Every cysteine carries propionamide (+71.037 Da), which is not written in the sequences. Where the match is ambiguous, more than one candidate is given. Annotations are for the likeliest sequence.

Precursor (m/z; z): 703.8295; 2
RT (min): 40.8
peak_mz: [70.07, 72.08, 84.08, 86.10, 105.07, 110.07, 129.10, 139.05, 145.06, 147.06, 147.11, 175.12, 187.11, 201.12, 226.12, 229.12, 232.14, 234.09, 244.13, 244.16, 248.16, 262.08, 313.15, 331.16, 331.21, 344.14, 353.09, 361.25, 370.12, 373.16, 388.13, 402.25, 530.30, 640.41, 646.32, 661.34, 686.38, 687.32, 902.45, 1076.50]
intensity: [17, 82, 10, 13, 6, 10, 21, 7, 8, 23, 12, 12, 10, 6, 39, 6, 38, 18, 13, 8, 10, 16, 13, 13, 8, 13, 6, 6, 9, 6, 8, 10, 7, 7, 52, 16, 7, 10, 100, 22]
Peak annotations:
ion	m/z
y1 +R	175.12
y2 +G	232.14
y3 +V	331.21
y4 +A	402.25
y5 +Q	530.30
y8 +PTC	902.45
y9 +C	1076.50
b2 +GS	145.06
b3 +V	244.13
b4 +S	331.16
y6-NH3	687.32
b3-H2O	226.12
b4-H2O	313.15
int SV	187.11
int SC-CO	234.09
int SC	262.08
int CPT	373.16
P immonium	70.07
V immonium	72.08
Best candidate: GSVSCPTCQAVGR (almost certain)
Elemental formula: C55H95N19O20S2
Theoretical neutral mass: 1405.6442 Da
Share of listed intensity explained: 63%
Bonds covered: 9 of 12
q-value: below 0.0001
Source protein: Zinc finger protein 512 (ZNF512, Q96ME7)
Residues: 167-179
Precursor neutral mass: 1405.644 Da

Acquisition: The material is from Homo sapiens. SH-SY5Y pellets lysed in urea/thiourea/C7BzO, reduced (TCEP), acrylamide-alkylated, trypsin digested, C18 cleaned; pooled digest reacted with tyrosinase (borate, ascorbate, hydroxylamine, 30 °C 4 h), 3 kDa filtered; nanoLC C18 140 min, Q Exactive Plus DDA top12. The sample: strain: SH-SY5Y; material: cell lysate tryptic digest (pooled, untreated cells); treatment: none (unconverted control digest); dose: none. Protease for the digest: trypsin.